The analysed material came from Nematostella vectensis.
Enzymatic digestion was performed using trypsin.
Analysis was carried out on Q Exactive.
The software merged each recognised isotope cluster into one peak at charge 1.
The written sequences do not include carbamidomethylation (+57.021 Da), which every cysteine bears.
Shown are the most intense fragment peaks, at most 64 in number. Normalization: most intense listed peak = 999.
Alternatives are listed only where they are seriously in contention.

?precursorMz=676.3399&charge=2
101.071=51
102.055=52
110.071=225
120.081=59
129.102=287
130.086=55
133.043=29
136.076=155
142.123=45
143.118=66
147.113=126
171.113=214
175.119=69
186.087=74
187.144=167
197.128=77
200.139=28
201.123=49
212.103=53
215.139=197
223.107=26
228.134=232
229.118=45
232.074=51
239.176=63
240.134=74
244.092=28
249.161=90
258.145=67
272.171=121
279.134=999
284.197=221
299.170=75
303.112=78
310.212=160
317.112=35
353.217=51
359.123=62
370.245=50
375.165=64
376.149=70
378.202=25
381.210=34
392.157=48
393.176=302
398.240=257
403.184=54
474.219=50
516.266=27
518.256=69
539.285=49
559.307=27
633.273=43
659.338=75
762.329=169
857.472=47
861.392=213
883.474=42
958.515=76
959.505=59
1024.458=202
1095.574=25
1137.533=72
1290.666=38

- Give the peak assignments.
  - 101.071: imm. Q
- 102.055: imm. E
- 129.102: y1-H2O
- 130.086: y1-NH3
- 136.076: imm. Y
- 147.113: y1
- 187.144: a2
- 197.128: b2-H2O
- 215.139: b2
- 258.145: y2-NH3
- 310.212: b3-H2O
- 378.202: internal TIY
- 518.256: y4
- 762.329: y6
- 861.392: y7
- 1024.458: y8
- 1137.533: y9

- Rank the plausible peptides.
  - LTIYVEDQDQK (prob. 99%)

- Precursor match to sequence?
  By calculation the m/z is 676.3406, which means an error of -1.1 ppm.